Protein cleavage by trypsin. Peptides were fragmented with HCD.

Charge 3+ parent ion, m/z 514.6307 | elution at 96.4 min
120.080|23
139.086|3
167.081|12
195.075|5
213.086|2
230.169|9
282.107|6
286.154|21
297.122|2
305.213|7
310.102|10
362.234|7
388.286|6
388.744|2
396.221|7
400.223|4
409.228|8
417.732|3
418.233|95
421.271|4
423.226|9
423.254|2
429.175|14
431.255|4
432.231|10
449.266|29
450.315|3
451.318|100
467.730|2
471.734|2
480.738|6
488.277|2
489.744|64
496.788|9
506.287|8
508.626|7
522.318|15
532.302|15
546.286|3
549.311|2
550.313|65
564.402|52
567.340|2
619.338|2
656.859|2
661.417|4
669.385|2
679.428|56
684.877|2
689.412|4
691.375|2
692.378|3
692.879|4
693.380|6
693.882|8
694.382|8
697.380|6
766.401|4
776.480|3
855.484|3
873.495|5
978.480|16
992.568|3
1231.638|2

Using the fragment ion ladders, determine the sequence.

From precursor m/z 514.6307 and charge 3+, the neutral mass comes to 1540.870 Da.

The y series is read from the C-terminus and starts from water plus a proton (19.018):
y1 451.318: +432.300 = K(+304.21)
y2 564.402: +113.084 = L/I
y3 679.428: +115.026 = D
y4 776.480: +97.052 = P
y6 992.568: +216.088 = possibly D + T, or E + S (order not shown)
From the last y ion up to MH+: 549.31 = possibly M + N, after taking off the terminal +304.21 (order not shown)

From the N-terminus, the b series, with one proton (1.007) as its origin:
b1 362.234: +361.227 = G with the terminal +304.21
b2 449.266: +87.032 = S
b3 550.313: +101.047 = T
b4 697.380: +147.067 = F
b5 766.401: +69.021 = S(-18.01)
b7 978.480: +212.079 = possibly D + P (order not shown)
From the final b ion to the whole peptide (MH+ minus water): 545.39 = possibly K(+304.21) + L/I (order not shown)

For the matched peptide, (tmtpro)-GSTFS(-h2o)PDLK(tmtpro), the calculated mass is 1540.875 Da. The mass differences alone cannot distinguish L from I.

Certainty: high, 90%
Fragment ions: 120.080 is immonium F, 139.086 is internal S(-h2o)P-CO, 167.081 is internal S(-h2o)P, 213.086 is internal PD, 282.107 is internal S(-h2o)PD, 305.213 is whole tag, 362.234 is b1, 388.744 is y4++, 421.271 is a2, 423.254 is y5++, 429.175 is internal FS(-h2o)PD, 431.255 is b2-H2O, 449.266 is b2, 451.318 is y1, 488.277 is y6-NH3++, 496.788 is y6++, 508.626 is p-H2O+++, 522.318 is a3, 532.302 is b3-H2O, 550.313 is b3, 564.402 is y2, 661.417 is y3-H2O, 669.385 is a4, 679.428 is y3, 697.380 is b4, 766.401 is b5, 776.480 is y4, 978.480 is b7, 992.568 is y6